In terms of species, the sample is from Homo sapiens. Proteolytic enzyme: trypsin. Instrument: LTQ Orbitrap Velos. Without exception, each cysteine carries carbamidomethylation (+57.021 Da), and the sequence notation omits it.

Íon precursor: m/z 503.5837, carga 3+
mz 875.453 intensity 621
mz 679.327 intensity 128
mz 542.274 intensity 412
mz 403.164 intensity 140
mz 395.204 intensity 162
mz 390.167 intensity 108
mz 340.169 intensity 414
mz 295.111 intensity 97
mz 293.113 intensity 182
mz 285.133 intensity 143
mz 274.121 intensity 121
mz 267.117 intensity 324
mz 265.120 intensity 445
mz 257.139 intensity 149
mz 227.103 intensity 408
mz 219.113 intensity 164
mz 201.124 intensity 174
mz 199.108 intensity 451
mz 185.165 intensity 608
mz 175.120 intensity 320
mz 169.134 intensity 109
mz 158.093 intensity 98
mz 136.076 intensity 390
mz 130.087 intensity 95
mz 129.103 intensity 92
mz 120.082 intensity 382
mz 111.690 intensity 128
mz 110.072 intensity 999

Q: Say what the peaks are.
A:
- 110.072: imm H
- 120.082: imm F
- 136.076: imm Y
- 158.093: y1-17
- 175.120: y1
- 199.108: a2
- 227.103: b2
- 257.139: internal HF-28
- 265.120: internal EY-28
- 267.117: internal YM-28
- 285.133: internal HF
- 293.113: internal EY
- 295.111: internal YM
- 340.169: y5^2
- 390.167: b3
- 395.204: y3
- 542.274: y4
- 679.327: y5
- 875.453: y7

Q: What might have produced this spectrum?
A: PEYMLPVHFYGR, 99%

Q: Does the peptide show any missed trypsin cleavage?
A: No site was missed.

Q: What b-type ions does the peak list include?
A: b2 and b3.

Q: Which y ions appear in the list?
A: y1, y3, y4, y5 and y7.